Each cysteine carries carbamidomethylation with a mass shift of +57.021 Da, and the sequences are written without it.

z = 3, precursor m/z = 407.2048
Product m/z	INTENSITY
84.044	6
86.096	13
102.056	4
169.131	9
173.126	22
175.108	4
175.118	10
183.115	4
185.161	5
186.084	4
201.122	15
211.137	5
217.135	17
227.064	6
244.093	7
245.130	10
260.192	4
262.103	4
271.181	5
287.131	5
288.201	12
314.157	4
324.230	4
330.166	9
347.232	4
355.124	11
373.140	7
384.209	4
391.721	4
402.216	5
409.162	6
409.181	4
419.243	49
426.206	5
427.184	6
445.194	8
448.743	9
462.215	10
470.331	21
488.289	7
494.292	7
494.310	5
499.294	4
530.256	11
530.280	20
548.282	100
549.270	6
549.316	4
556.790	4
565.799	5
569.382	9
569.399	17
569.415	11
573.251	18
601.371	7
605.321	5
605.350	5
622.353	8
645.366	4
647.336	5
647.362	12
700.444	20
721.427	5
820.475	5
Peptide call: SLEDQVEMLR
Chance of being right: 0.99
Modified residues: none; Monoisotopic mass: 1218.5914 Da; Precursor error: +0.9 ppm; Share of listed intensity explained: 55%; Bond coverage: 8 of 9; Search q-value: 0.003; From protein: Glucosidase 2 subunit beta (PRKCSH, P14314); Position in protein: 168-177; Species: Homo sapiens; Order not fixed by the main ion series: S1-L2
Peak annotations:
84.044  imm. E-H2O
86.096  imm. L/I
102.056  imm. E
173.126  a2
175.118  y1
183.115  b2-H2O
201.122  b2
217.135  int(ML-CO)
244.093  int(DQ)
245.130  int(ML)
271.181  y2-NH3
288.201  y2
330.166  b3
402.216  y3-NH3
419.243  y3
427.184  b4-H2O
445.194  b4
530.280  y4-H2O
548.282  y4
573.251  b5
647.362  y5

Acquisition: Sample origin: Homo sapiens. Recorded for this sample: strain: 414C2 induced pluripotent stem cell line; material: cells. Proteins were proteolysed with trypsin. The experiment used TripleTOF 5600 as its mass spectrometer.